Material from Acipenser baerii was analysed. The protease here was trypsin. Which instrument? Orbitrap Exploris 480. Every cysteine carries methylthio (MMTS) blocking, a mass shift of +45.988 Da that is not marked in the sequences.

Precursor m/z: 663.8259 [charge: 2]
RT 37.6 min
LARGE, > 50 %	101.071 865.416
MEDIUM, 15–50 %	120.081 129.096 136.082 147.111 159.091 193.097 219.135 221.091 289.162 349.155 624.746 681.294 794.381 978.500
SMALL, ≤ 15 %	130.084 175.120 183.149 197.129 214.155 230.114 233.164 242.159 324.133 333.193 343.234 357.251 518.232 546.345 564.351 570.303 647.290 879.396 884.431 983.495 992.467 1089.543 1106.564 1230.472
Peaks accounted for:
- 175.120: y1 +R
- 289.162: y2 +N
- 518.232: y4 +ND
- 681.294: y5 +Y
- 794.381: y6 +I
- 865.416: y7 +A
- 978.500: y8 +I
- 1106.564: y9 +Q
- 221.091: b2 +GY
- 349.155: b3 +Q
- 1089.543: y9-NH3
- 193.097: a2
- 101.071: Imm-Q
Peptide candidates:
- GYQIAIYNDNR	0.99
PTMs: none; Chemical formula: C58H87N17O19; Theoretical neutral mass: 1325.6364 Da; Precursor mass error: +0.6 ppm; Intensity explained: 57%; Bond coverage: 8 of 10